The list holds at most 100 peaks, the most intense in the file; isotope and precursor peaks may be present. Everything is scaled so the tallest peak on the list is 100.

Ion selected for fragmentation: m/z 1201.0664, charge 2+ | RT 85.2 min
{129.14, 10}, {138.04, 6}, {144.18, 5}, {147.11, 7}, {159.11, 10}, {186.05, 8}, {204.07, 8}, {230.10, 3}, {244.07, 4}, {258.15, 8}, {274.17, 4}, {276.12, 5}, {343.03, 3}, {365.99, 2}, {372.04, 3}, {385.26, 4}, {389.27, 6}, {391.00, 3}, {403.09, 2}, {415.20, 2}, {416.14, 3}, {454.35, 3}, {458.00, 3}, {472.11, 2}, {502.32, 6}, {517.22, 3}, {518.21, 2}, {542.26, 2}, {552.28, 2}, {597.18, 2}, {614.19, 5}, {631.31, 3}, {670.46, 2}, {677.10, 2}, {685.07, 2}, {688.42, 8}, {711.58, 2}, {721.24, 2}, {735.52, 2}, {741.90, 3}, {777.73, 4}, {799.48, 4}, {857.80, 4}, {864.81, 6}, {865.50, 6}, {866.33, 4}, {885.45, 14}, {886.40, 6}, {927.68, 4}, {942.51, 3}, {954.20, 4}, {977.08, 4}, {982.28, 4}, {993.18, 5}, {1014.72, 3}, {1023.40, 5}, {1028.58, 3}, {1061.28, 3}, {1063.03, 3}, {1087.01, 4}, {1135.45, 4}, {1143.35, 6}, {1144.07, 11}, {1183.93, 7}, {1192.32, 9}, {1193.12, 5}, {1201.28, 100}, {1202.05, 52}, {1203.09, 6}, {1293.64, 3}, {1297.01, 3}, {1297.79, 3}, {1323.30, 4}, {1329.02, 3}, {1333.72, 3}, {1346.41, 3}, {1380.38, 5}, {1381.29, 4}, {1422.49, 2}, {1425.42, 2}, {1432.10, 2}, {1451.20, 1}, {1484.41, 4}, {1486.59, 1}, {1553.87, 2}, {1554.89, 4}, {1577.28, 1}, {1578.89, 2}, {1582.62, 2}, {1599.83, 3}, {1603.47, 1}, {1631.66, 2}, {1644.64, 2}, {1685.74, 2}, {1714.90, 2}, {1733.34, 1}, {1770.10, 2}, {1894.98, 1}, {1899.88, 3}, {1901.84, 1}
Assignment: DNWTDSEGYYRVNIGEILEK
P(correct): 0.99
Modifications: none | Molecular formula: C106H157N27O37 | Precursor error: -2.1 ppm | Intensity explained: 22% | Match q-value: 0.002 | Observed mass: 2400.118 Da
Peak annotations:
- 129.14: y1-H2O
- 147.11: y1
- 159.11: W immonium
- 230.10: b2
- 276.12: y2
- 389.27: y3
- 416.14: b3
- 502.32: y4
- 517.22: b4
- 614.19: b5-H2O
- 631.31: y5
- 670.46: y6-H2O
- 688.42: y6
- 777.73: y13++
- 885.45: y15++
- 1014.72: y9
- 1087.01: y18++
- 1192.32: p-H2O++
- 1333.72: y11
- 1486.59: b12
- 1553.87: y13
- 1582.62: b13-H2O
- 1770.10: y15
- 1899.88: b16

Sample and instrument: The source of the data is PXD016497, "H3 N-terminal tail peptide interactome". The sample under study is from Xenopus laevis. Experimental condition: material: egg extract; extract: biotinylated H3.3 N-terminal tail peptide pull-down, streptavidin beads. The digest was prepared with trypsin. Fragment spectra were generated by HCD and measured on Orbitrap Fusion. Fragment masses are of low resolution, good to about 0.5 m/z.